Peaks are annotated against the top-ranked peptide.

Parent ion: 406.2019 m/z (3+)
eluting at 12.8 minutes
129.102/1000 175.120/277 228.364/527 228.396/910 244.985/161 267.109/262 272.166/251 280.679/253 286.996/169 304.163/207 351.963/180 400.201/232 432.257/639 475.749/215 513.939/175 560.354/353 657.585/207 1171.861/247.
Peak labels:
  175.120 y1
  267.109 b2
  272.166 y4-NH3^2
  280.679 y4^2
  304.163 y2
  400.201 precursor-H2O^3
  432.257 y3
  475.749 y8^2
  560.354 y4
Candidate: HESSSEKKER
Est. probability: 99%
Explained intensity: 43%
Protein match: Filaggrin (FLG, P20930)
Organism: Homo sapiens
Precursor neutral mass: 1215.584 Da

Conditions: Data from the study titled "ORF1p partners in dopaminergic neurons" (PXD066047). Organisms in this study: Homo sapiens and Mus musculus. Proteolysis: trypsin. Precursors were fragmented using HCD; instrument: Orbitrap Exploris 480.